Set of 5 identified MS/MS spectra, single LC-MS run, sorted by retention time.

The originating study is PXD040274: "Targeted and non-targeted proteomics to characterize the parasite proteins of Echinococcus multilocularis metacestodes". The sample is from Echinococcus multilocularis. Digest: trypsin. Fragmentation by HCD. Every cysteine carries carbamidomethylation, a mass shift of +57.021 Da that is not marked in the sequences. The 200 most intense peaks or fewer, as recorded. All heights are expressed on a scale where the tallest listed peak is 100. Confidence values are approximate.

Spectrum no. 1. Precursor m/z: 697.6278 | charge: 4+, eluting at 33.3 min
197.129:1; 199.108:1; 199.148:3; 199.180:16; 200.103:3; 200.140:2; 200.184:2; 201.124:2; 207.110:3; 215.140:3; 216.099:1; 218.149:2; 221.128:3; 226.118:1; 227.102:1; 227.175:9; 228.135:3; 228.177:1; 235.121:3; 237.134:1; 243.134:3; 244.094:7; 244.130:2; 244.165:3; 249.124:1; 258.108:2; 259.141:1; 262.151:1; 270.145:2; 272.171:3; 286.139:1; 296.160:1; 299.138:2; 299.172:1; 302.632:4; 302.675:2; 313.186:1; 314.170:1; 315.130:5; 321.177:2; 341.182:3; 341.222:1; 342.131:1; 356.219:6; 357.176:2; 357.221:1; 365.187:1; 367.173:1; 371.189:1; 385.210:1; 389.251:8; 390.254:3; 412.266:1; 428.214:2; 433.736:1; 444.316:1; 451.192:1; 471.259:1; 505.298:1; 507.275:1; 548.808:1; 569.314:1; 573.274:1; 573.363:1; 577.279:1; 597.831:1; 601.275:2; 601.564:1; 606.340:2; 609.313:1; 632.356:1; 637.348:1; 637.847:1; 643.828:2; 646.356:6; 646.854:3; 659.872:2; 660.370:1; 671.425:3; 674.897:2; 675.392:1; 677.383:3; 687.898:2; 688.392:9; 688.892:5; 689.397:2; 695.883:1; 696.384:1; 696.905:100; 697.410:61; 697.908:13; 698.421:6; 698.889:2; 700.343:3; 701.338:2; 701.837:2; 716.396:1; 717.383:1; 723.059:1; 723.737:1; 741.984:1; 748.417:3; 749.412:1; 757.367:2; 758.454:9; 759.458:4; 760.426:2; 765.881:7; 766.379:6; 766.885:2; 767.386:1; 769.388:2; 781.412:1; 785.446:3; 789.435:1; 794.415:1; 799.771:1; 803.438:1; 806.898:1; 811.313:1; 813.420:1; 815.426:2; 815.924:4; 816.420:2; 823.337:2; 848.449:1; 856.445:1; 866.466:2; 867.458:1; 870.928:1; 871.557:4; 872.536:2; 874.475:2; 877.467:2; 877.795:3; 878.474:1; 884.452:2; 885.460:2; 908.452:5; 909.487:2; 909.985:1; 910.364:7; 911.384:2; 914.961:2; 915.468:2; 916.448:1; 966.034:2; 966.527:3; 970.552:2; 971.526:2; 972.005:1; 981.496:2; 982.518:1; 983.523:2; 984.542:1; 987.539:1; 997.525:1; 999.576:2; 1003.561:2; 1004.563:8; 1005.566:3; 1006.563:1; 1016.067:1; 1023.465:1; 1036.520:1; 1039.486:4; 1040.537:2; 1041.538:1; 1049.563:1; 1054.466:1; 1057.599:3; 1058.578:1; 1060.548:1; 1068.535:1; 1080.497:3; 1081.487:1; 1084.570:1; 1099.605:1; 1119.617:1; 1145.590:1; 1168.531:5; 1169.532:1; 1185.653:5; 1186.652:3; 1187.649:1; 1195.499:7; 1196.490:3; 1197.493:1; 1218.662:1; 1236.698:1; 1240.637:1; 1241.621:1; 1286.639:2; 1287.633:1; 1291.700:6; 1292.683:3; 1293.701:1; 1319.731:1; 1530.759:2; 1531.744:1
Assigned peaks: 218.149 [y(2)], 444.316 [y(4)], 573.363 [y(5)], 688.392 [y(6)], 785.446 [y(7)], 970.552 [y(9)], 1057.599 [y(10)], 597.831 [y(11)(2+)], 1291.700 [y(12)], 646.356 [y(12)(2+)], 695.883 [y(13)(2+)], 507.275 [y(14)(3+)], 909.487 [y(17)(2+)], 966.034 [y(18)(2+)], 677.383 [y(19)(3+)], 723.059 [y(20)(3+)], 848.449 [y(23)(3+)], 877.467 [y(24)(3+)], 244.130 [b(3)], 757.367 [b(7)], 856.445 [b(8)], 1040.537 [b(10)], 200.140 [y(2)-H2O], 201.124 [y(2)-NH3], 637.348 [y(12)-H2O(2+)], 815.426 [y(15)-H2O(2+)], 815.924 [y(15)-NH3(2+)], 226.118 [b(3)-H2O], 637.847 [y(12)-H2O(2+) iso1], 646.854 [y(12)(2+) iso1], 689.397 [y(6) iso1], 696.384 [y(13)(2+) iso1], 816.420 [y(15)-NH3(2+) iso1], 877.795 [y(24)(3+) iso1], 909.985 [y(17)(2+) iso1], 966.527 [y(18)(2+) iso1], 1041.538 [b(10) iso1]
Potential peptides: {"GVSFTQHVLAVQEVPHSGKPDELLAK via the M+1 peak": "high, 90%"}
Residues the ladder does not order: G1-V2, F4-Q6, V11-Q12, G18-K19, A25-K26

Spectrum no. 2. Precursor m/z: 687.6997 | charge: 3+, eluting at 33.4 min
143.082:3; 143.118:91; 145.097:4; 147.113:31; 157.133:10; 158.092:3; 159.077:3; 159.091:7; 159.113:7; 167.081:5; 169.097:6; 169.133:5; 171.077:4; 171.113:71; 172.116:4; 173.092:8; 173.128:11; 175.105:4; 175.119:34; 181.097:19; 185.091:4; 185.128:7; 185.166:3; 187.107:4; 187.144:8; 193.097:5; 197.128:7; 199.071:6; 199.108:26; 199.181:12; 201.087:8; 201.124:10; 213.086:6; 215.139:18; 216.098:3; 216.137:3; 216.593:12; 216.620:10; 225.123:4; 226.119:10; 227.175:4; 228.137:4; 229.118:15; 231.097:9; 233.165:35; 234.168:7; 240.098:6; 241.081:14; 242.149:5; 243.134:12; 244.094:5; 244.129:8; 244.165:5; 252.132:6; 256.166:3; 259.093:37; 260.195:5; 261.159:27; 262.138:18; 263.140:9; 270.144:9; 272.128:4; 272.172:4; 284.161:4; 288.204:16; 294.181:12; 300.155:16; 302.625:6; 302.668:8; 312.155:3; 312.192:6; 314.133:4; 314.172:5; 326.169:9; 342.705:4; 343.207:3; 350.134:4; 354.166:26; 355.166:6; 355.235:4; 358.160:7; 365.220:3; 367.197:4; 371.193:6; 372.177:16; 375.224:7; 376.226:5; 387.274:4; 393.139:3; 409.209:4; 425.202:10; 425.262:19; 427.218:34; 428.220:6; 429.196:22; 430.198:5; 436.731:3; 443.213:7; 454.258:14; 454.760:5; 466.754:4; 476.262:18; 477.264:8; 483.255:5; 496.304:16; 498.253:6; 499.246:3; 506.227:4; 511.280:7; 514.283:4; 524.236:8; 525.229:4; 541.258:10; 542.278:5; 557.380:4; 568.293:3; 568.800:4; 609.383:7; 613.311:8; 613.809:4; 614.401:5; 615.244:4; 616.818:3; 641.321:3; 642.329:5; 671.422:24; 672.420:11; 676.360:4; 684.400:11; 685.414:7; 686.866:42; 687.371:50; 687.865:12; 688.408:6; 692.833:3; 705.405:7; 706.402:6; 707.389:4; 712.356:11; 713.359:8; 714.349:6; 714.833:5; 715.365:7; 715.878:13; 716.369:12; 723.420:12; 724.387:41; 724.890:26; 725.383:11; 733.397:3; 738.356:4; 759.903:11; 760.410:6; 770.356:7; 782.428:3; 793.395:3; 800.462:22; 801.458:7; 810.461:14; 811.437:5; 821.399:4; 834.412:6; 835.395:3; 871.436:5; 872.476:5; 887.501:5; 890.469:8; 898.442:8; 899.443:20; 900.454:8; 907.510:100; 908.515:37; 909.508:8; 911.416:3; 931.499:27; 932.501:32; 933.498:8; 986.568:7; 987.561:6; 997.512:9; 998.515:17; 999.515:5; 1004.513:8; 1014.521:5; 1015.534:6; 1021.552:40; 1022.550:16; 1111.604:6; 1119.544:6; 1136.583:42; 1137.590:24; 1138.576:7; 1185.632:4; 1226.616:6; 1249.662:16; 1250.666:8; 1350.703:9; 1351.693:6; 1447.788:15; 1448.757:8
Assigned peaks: 175.119 [y(1)], 288.204 [y(2)], 425.262 [y(3)], 496.304 [y(4)], 609.383 [y(5)], 723.420 [y(6)], 810.461 [y(7)], 907.510 [y(8)], 454.258 [y(8)(2+)], 1021.552 [y(9)], 511.280 [y(9)(2+)], 1136.583 [y(10)], 568.800 [y(10)(2+)], 1249.662 [y(11)], 1350.703 [y(12)], 724.387 [y(13)(2+)], 759.903 [y(14)(2+)], 171.113 [b(2)], 300.155 [b(3)], 429.196 [b(4)], 542.278 [b(5)], 613.311 [b(6)], 158.092 [y(1)-NH3], 1119.544 [y(10)-NH3], 616.818 [y(11)-NH3(2+)], 715.878 [y(13)-NH3(2+)], 143.118 [a(2)], 514.283 [a(5)], 157.133 [internal-LA-CO], 167.081 [internal-PS-H2O], 169.097 [internal-AP], 181.097 [internal-PT-H2O], 185.091 [internal-PS], 185.128 [internal-LA], 187.144 [internal-TI-CO], 197.128 [internal-TI-H2O], 199.108 [internal-PT], 201.124 [internal-VE-CO], 215.139 [internal-TI], 225.123 [internal-EL-H2O], 229.118 [internal-VE], 231.097 [internal-EE-CO], 241.081 [internal-EE-H2O], 243.134 [internal-EL], 252.132 [internal-APT-H2O], 259.093 [internal-EE], 270.144 [internal-APT], 294.181 [internal-PTI-H2O], 312.192 [internal-PTI], 314.172 [internal-ELA], 354.166 [internal-EEL-H2O], 358.160 [internal-VEE], 372.177 [internal-EEL], 427.218 [internal-PTID], 443.213 [internal-EELA], 483.255 [internal-PSNLA], 541.258 [internal-PTIDN], 172.116 [b(2) iso1], 355.166 [internal-EEL-H2O iso1], 428.220 [internal-PTID iso1], 430.198 [b(4) iso1], 454.760 [y(8)(2+) iso1], 724.890 [y(13)(2+) iso1], 760.410 [y(14)(2+) iso1], 908.515 [y(8) iso1], 1022.550 [y(9) iso1], 1137.590 [y(10) iso1], 1250.666 [y(11) iso1]
Potential peptides: {"AVEELAPTIDNPSNLAHIR via the M+1 peak": "very high, 99%"}
Residues the ladder does not order: A1-V2

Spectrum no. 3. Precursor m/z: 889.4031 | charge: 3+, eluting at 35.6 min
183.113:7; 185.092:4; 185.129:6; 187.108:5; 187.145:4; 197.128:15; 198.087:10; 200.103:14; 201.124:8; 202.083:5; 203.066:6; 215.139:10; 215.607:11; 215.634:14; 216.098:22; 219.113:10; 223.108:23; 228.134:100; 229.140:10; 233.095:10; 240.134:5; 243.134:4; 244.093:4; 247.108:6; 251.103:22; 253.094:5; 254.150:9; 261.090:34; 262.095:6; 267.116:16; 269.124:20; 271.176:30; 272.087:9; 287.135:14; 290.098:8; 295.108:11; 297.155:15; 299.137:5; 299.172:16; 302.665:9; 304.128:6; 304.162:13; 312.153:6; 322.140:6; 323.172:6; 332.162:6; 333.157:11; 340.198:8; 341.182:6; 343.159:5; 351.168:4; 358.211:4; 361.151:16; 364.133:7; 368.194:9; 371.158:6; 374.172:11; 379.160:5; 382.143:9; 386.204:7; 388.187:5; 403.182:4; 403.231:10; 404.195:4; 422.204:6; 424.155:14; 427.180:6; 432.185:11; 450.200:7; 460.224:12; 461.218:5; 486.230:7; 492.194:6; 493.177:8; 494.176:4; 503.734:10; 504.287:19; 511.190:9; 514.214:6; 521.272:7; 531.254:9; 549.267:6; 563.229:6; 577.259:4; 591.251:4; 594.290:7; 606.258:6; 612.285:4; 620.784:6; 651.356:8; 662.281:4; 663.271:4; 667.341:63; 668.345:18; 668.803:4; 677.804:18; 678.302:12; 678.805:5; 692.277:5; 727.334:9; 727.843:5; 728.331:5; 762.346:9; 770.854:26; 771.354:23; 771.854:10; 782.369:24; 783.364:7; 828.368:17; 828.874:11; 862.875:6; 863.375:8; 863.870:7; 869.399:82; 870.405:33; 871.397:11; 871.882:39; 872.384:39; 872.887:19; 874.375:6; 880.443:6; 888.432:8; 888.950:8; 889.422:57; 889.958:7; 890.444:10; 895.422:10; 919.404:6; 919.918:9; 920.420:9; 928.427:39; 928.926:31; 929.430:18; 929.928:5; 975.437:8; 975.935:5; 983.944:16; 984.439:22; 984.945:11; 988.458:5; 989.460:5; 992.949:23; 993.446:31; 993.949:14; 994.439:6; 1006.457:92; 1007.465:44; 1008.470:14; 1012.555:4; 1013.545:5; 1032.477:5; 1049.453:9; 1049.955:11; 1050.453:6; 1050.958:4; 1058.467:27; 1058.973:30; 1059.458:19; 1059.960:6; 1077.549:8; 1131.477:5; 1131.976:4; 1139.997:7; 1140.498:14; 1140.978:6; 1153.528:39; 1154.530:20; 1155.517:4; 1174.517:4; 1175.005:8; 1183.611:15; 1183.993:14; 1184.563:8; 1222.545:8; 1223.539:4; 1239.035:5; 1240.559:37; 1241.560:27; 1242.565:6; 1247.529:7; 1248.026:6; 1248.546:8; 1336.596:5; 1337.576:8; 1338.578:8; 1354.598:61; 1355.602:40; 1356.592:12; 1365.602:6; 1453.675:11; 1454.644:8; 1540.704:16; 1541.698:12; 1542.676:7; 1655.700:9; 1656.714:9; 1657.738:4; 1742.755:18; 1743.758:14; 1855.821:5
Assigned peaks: 304.162 [y(2)], 403.231 [y(3)], 667.341 [y(5)], 782.369 [y(6)], 869.399 [y(7)], 1006.457 [y(8)], 503.734 [y(8)(2+)], 1153.528 [y(9)], 1240.559 [y(10)], 620.784 [y(10)(2+)], 1354.598 [y(11)], 677.804 [y(11)(2+)], 1453.675 [y(12)], 727.334 [y(12)(2+)], 1540.704 [y(13)], 770.854 [y(13)(2+)], 828.368 [y(14)(2+)], 1742.755 [y(15)], 871.882 [y(15)(2+)], 928.427 [y(16)(2+)], 992.949 [y(17)(2+)], 1058.467 [y(18)(2+)], 1139.997 [y(19)(2+)], 228.134 [b(3)], 299.172 [b(4)], 386.204 [b(5)], 549.267 [b(6)], 1131.477 [b(21)(2+)], 287.135 [y(2)-NH3], 988.458 [y(8)-H2O], 1222.545 [y(10)-H2O], 1336.596 [y(11)-H2O], 1337.576 [y(11)-NH3], 668.803 [y(11)-H2O(2+)], 762.346 [y(13)-NH3(2+)], 862.875 [y(15)-H2O(2+)], 863.375 [y(15)-NH3(2+)], 919.918 [y(16)-NH3(2+)], 983.944 [y(17)-H2O(2+)], 984.439 [y(17)-NH3(2+)], 1049.453 [y(18)-H2O(2+)], 1174.517 [y(20)-H2O(2+)], 1175.005 [y(20)-NH3(2+)], 1239.035 [y(22)-NH3(2+)], 368.194 [b(5)-H2O], 531.254 [b(6)-H2O], 271.176 [a(4)], 358.211 [a(5)], 521.272 [a(6)], 183.113 [internal-LS-H2O], 187.108 [internal-SV], 198.087 [internal-GAS-H2O], 200.103 [internal-AGA], 201.124 [internal-LS], 202.083 [internal-NS], 203.066 [internal-SD], 215.139 [internal-EL-CO], 216.098 [internal-GAS], 223.108 [internal-SY-CO], 233.095 [internal-ME-CO], 243.134 [internal-EL], 251.103 [internal-SY], 261.090 [internal-ME], 267.116 [internal-YM-CO], 272.087 [internal-SDS-H2O], 290.098 [internal-SDS], 295.108 [internal-YM], 304.128 [internal-ASY-H2O], 322.140 [internal-ASY], 364.133 [internal-SYM-H2O], 374.172 [internal-MEL], 379.160 [internal-GASY], 382.143 [internal-SYM], 403.182 [internal-LSDS], 424.155 [internal-YME], 229.140 [b(3) iso1], 262.095 [internal-ME iso1], 668.345 [y(5) iso1], 678.302 [y(11)(2+) iso1], 678.805 [y(11)(2+) iso2], 727.843 [y(12)(2+) iso1], 771.354 [y(13)(2+) iso1], 771.854 [y(13)(2+) iso2], 828.874 [y(14)(2+) iso1], 863.870 [y(15)-NH3(2+) iso1], 870.405 [y(7) iso1], 872.384 [y(15)(2+) iso1], 872.887 [y(15)(2+) iso2], 920.420 [y(16)-NH3(2+) iso1], 928.926 [y(16)(2+) iso1], 929.430 [y(16)(2+) iso2], 929.928 [y(16)(2+) iso3], 984.945 [y(17)-NH3(2+) iso1], 989.460 [y(8)-H2O iso1], 993.446 [y(17)(2+) iso1], 993.949 [y(17)(2+) iso2], 1007.465 [y(8) iso1], 1008.470 [y(8) iso2], 1049.955 [y(18)-H2O(2+) iso1], 1050.453 [y(18)-H2O(2+) iso2], 1050.958 [y(18)-H2O(2+) iso3], 1058.973 [y(18)(2+) iso1], 1131.976 [b(21)(2+) iso1], 1140.498 [y(19)(2+) iso1], 1154.530 [y(9) iso1], 1223.539 [y(10)-H2O iso1], 1241.560 [y(10) iso1], 1242.565 [y(10) iso2], 1338.578 [y(11)-NH3 iso1], 1355.602 [y(11) iso1], 1541.698 [y(13) iso1], 1743.758 [y(15) iso1]
Potential peptides: {"VAGASYMELSDSVNSFHSDYTVER via the M+2 peak": "very high, 99%"}
Residues the ladder does not order: V1-G3, Y20-T21, E23-R24

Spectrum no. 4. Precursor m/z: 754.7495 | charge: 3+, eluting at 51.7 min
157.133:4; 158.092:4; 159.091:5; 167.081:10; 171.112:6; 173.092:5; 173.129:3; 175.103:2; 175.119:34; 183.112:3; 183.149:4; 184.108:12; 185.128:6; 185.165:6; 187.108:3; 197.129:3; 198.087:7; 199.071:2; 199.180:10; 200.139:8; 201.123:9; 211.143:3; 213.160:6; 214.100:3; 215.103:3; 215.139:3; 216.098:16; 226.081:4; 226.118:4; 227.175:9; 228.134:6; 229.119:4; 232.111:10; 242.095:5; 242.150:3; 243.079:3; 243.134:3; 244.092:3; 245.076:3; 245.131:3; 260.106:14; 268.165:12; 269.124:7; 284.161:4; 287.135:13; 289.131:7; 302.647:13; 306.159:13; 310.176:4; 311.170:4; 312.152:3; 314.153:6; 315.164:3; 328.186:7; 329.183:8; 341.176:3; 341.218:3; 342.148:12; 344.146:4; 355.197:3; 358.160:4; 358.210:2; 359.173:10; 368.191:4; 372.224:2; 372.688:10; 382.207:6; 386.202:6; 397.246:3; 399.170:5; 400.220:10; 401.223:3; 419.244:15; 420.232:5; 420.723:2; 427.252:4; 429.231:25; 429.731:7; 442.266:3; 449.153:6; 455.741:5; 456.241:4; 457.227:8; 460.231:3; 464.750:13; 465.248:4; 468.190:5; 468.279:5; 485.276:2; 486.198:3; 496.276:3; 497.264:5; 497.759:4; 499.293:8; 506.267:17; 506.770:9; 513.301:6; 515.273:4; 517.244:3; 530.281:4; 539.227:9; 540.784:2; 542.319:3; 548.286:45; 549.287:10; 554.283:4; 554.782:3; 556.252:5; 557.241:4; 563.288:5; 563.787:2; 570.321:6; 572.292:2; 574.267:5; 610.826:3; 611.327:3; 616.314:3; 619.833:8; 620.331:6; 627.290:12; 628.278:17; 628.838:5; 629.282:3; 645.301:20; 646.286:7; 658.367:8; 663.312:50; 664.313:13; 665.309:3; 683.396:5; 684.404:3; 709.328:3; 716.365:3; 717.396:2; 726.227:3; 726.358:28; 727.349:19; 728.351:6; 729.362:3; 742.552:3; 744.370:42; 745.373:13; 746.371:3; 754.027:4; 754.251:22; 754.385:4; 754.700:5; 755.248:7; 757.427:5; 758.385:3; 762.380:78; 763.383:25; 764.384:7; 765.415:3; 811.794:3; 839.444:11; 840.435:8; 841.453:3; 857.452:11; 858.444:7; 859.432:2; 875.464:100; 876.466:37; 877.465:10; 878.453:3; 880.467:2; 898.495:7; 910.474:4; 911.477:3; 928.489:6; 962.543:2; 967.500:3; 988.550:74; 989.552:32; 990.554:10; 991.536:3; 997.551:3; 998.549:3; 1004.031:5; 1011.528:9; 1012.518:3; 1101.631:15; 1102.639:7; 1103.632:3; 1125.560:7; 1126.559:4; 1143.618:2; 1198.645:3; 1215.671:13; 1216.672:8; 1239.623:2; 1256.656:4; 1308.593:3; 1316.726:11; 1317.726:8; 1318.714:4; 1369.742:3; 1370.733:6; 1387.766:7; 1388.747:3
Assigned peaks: 175.119 [y(1)], 260.106 [b(2)], 359.173 [b(3)], 574.267 [b(6)], 645.301 [b(7)], 744.370 [b(8)], 857.452 [b(9)], 928.489 [b(10)], 1256.656 [b(13)], 1369.742 [b(14)], 158.092 [y(1)-NH3], 242.095 [b(2)-H2O], 243.079 [b(2)-NH3], 342.148 [b(3)-NH3], 399.170 [b(4)-NH3], 486.198 [b(5)-NH3], 556.252 [b(6)-H2O], 557.241 [b(6)-NH3], 627.290 [b(7)-H2O], 628.278 [b(7)-NH3], 726.358 [b(8)-H2O], 727.349 [b(8)-NH3], 839.444 [b(9)-H2O], 840.435 [b(9)-NH3], 910.474 [b(10)-H2O], 1011.528 [b(11)-H2O], 1012.518 [b(11)-NH3], 1125.560 [b(12)-H2O], 232.111 [a(2)], 198.087 [internal-GSA-H2O], 216.098 [internal-GSA], 242.150 [internal-AAV], 269.124 [internal-ATN-H2O], 287.135 [internal-ATN], 311.170 [internal-TNL-H2O], 315.164 [internal-VGSA], 328.186 [internal-LVD], 329.183 [internal-TNL], 341.218 [internal-NLL], 344.146 [internal-VDE], 358.160 [internal-DEI], 400.220 [internal-IATN], 442.266 [internal-TNLL], 457.227 [internal-LVDE], 401.223 [internal-IATN iso1], 629.282 [b(7)-NH3 iso1], 728.351 [b(8)-NH3 iso1], 745.373 [b(8) iso1], 746.371 [b(8) iso2], 911.477 [b(10)-H2O iso1], 1126.559 [b(12)-H2O iso1]
Potential peptides: {"QMVGSAAVIATNLLLVDEIM[+15.9949]R via the M+2 peak": "high, 85%"}
Residues the ladder does not order: Q1-M2, G4-A6, T11-L13, L15-M20

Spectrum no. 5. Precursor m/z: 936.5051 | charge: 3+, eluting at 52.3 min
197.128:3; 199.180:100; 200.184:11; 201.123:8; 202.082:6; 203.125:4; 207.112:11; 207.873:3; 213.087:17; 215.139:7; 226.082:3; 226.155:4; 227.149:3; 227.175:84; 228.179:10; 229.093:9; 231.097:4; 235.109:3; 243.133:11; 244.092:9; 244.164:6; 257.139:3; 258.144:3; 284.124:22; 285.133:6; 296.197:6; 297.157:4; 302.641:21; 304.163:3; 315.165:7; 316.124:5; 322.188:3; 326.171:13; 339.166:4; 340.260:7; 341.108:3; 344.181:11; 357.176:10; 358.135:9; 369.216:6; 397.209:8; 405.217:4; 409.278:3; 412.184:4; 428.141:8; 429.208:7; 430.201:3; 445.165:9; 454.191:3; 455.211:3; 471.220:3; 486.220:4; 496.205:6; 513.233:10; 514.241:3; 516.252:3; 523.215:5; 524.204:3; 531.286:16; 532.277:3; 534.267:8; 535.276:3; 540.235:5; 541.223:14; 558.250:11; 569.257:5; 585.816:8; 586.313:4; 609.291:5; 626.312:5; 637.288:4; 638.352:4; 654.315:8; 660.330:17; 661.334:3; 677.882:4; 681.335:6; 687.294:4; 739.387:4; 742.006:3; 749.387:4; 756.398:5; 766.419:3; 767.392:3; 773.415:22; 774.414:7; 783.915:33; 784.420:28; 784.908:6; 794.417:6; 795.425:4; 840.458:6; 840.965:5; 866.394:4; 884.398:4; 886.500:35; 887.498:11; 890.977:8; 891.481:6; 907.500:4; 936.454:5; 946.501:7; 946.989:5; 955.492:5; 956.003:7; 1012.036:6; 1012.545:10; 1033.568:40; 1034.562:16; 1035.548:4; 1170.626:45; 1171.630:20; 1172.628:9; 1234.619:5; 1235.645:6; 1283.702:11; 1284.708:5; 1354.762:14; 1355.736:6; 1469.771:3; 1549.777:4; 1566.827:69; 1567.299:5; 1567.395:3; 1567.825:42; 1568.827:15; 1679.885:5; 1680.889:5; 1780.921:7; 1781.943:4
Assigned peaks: 304.163 [y(2)], 531.286 [y(4)], 660.330 [y(5)], 773.415 [y(6)], 886.500 [y(7)], 1033.568 [y(8)], 1170.626 [y(9)], 585.816 [y(9)(2+)], 1283.702 [y(10)], 1354.762 [y(11)], 677.882 [y(11)(2+)], 1469.771 [y(12)], 1566.827 [y(13)], 783.915 [y(13)(2+)], 1679.885 [y(14)], 840.458 [y(14)(2+)], 890.977 [y(15)(2+)], 955.492 [y(16)(2+)], 1012.036 [y(17)(2+)], 227.175 [b(2)], 340.260 [b(3)], 257.139 [y(4)-H2O(2+)], 756.398 [y(6)-NH3], 1549.777 [y(13)-NH3], 946.501 [y(16)-H2O(2+)], 946.989 [y(16)-NH3(2+)], 409.278 [b(4)-H2O], 638.352 [b(6)-NH3], 766.419 [b(7)-H2O], 767.392 [b(7)-NH3], 199.180 [a(2)], 197.128 [internal-TL-H2O], 201.123 [internal-LS], 202.082 [internal-SN], 213.087 [internal-PD], 215.139 [internal-TL], 226.082 [internal-NE-H2O], 229.093 [internal-NN], 231.097 [internal-ET], 243.133 [internal-EL], 244.092 [internal-NE], 284.124 [internal-PDA], 285.133 [internal-HF], 297.157 [internal-LSN-H2O], 315.165 [internal-LSN], 316.124 [internal-SNN], 322.188 [internal-AIH], 326.171 [internal-LPD], 339.166 [internal-NEL-H2O], 344.181 [internal-LET], 357.176 [internal-NEL], 358.135 [internal-NNE], 397.209 [internal-LPDA], 429.208 [internal-LSNN], 445.165 [internal-SNNE], 471.220 [internal-NNEL], 486.220 [internal-NELE], 534.267 [internal-PDAIH], 681.335 [internal-PDAIHF], 200.184 [a(2) iso1], 228.179 [b(2) iso1], 586.313 [y(9)(2+) iso1], 661.334 [y(5) iso1], 774.414 [y(6) iso1], 784.420 [y(13)(2+) iso1], 840.965 [y(14)(2+) iso1], 887.498 [y(7) iso1], 891.481 [y(15)(2+) iso1], 1012.545 [y(17)(2+) iso1], 1171.630 [y(9) iso1], 1172.628 [y(9) iso2], 1284.708 [y(10) iso1], 1567.825 [y(13) iso1], 1568.827 [y(13) iso2], 1680.889 [y(14) iso1]
Potential peptides: {"LILSNNELETLPDAIHFLIENLER via the M+1 peak": "high, 95%"}
Residues the ladder does not order: S4-E7, N21-L22, E23-R24